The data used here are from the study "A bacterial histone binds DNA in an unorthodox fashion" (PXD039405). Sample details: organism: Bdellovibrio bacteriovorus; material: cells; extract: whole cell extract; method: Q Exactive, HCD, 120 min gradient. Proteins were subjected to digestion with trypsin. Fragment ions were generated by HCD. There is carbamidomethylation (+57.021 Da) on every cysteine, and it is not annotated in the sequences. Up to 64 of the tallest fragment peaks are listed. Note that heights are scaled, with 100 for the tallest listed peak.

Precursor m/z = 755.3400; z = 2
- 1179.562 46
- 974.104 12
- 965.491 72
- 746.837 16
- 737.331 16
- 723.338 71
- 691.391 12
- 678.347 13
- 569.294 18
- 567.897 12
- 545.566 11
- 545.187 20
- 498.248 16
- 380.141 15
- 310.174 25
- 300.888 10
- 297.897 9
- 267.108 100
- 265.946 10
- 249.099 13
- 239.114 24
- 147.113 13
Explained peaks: 147.113: y1, 239.114: a2, 249.099: b2-H2O, 267.108: b2, 310.174: y2, 380.141: b3-H2O, 498.248: y4, 545.187: b4, 569.294: y5, 723.338: p-CH4SO++, 746.837: p-NH3++, 965.491: y9, 1179.562: y11-CH4SO
What it could be:
1. HEMM[Oxidation]PAVEASTYK 75%
2. HEM[Oxidation]MPAVEASTYK 20%
Too few site-determining ions to place the modification firmly.
From protein: Uncharacterized protein (B9G79_08850, A0A1Z3NDB6)